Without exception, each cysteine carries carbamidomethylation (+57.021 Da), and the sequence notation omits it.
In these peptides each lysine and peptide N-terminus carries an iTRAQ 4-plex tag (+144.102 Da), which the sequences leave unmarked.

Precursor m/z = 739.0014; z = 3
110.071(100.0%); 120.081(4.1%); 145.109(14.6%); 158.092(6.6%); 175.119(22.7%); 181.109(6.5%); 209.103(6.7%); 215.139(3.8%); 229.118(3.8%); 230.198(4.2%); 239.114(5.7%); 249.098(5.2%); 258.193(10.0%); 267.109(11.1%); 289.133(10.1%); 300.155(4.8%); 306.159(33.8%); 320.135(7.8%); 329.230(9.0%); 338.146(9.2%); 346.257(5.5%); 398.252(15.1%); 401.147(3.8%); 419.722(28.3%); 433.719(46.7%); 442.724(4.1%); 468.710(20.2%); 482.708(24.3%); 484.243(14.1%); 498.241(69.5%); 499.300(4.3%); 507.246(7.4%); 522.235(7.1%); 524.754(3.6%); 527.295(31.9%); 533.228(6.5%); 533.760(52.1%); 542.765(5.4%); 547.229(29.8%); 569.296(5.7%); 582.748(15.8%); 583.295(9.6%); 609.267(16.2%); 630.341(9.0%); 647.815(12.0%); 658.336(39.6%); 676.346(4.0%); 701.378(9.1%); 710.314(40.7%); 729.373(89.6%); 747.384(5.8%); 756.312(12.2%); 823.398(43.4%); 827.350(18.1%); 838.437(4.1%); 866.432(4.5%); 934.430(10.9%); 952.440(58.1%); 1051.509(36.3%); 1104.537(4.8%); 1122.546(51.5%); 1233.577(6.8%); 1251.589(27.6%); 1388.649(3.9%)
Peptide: IAS[Phospho]EMAHEAVELTSSEMR
Match probability: 99%
Other possibilities: none found
Modifications: phosphorylation on S3
Calculated mass: 2213.9820 Da
Bond coverage: 14 of 17
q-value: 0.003
Residues whose order the peaks leave open: S3-M5, S15-E16
Peak annotations: 110.071: imm H, 145.109: tag ion, 158.092: y1-NH3+, 175.119: y1+, 181.109: int(AH-CO), 209.103: int(AH), 215.139: int(LT), 229.118: int(VE), 230.198: a1+, 239.114: int(HE-CO), 249.098: int(HE-H2O), 258.193: b1+, 267.109: int(HE), 289.133: y2-NH3+, 300.155: int(EAV), 306.159: y2+, 320.135: int(AHE-H2O), 329.230: b2+, 338.146: int(AHE), 398.252: b3-H3PO4+, 433.719: b7-H3PO4++, 482.708: b7++, 498.241: b8-H3PO4++, 522.235: y4+, 527.295: b4-H3PO4+, 533.760: b9-H3PO4++, 547.229: b8++, 582.748: b9++, 583.295: b10-H3PO4++, 609.267: y5+, 647.815: b11-H3PO4++, 658.336: b5-H3PO4+, 710.314: y6+, 729.373: b6-H3PO4+, 756.312: b5+, 823.398: y7+, 827.350: b6+, 866.432: b7-H3PO4+, 934.430: y8-H2O+, 952.440: y8+, 1051.509: y9+, 1104.537: y10-H2O+, 1122.546: y10+, 1233.577: y11-H2O+, 1251.589: y11+, 1388.649: y12+

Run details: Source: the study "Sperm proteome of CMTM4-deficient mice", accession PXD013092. Material from Mus musculus was analysed. Experimental condition: material: sperm; itraq mix: Cmtm4 knockout and wild type. Digestion of the proteins employed trypsin. The mass spectrometer was Q Exactive.